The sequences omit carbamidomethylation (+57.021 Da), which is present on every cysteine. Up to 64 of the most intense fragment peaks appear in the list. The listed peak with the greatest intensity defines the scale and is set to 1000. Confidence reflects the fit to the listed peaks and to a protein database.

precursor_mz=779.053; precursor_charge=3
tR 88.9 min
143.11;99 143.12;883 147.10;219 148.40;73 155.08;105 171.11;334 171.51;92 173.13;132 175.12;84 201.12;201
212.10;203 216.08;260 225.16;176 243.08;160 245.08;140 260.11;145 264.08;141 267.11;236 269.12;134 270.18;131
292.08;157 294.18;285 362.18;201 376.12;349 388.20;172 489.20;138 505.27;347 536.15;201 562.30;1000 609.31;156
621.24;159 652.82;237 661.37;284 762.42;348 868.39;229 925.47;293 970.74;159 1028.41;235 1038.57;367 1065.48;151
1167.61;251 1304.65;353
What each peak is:
| m/z | ion |
|---|---|
| 294.18 | y2 |
| 505.27 | y4 |
| 562.30 | y5 |
| 661.37 | y6 |
| 762.42 | y7 |
| 925.47 | y8 |
| 1038.57 | y9 |
| 1167.61 | y10 |
| 1304.65 | y11 |
| 652.82 | y11++ |
| 171.11 | b2 |
| 270.18 | b3 |
| 143.12 | a2 |
| 155.08 | internal GP |
| 173.13 | internal TV-CO |
| 201.12 | internal TV |
| 212.10 | internal PN |
| 245.08 | internal ED |
| 260.11 | internal VC |
| 264.08 | internal CM-CO |
| 267.11 | internal HE |
| 269.12 | internal GPN |
| 292.08 | internal CM |
| 376.12 | internal MED |
| 489.20 | internal MEDL |
| 536.15 | internal CMED |
Putative IDs:
  GIVCMEDLIHEIYTVGPNFK	99%
Chemical formula: C105H163N25O31S2 | Calculated mass: 2334.1388 Da | Bond coverage: 11 of 19 | Species: Madurella mycetomatis | Neutral mass: 2334.137 Da | Cleavage: one end was not made by the enzyme | Order not fixed by the main ion series: G1-I2, C4-I9, P17-N18, F19-K20

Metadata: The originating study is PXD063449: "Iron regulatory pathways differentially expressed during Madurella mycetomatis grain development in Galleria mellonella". organism=Madurella mycetomatis. The proteins had been digested by trypsin. Fragment spectra were generated by HCD and measured on Q Exactive.